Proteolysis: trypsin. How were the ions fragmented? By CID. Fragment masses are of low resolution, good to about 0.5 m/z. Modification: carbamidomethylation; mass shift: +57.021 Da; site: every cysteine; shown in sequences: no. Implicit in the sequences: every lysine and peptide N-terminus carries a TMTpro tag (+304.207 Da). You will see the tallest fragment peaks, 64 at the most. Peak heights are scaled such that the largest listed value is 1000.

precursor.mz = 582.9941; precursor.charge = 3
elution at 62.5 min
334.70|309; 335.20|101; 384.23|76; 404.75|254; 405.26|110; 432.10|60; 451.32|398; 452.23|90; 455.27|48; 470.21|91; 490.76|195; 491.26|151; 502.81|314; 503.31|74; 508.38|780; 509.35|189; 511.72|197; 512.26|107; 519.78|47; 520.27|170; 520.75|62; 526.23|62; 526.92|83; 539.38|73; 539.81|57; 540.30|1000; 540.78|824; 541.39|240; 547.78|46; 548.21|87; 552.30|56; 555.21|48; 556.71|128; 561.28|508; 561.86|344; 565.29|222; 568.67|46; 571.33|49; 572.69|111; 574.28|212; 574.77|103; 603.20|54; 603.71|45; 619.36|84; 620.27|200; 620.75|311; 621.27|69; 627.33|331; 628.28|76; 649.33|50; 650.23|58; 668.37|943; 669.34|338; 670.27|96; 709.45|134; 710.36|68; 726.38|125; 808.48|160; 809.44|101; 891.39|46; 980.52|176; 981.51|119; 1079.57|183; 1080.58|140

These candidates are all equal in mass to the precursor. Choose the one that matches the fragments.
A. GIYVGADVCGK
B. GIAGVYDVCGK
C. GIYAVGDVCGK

C, peptide GIYAVGDVCGK.

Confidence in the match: almost certain, 99%
Annotated peaks: [(334.70, "y3^2"), (384.23, "y4^2"), (404.75, "b5^2"), (451.32, "y1"), (452.23, "y1 13C"), (470.21, "y6^2"), (490.76, "b7^2"), (508.38, "y2"), (509.35, "y2 13C"), (520.27, "y7^2"), (540.30, "b8^2"), (555.21, "y8^2"), (620.75, "b9^2"), (668.37, "y3"), (669.34, "y3 13C"), (709.45, "b4"), (710.36, "b4 13C"), (808.48, "b5"), (809.44, "b5 13C"), (980.52, "b7"), (981.51, "b7 13C"), (1079.57, "b8"), (1080.58, "b8 13C")]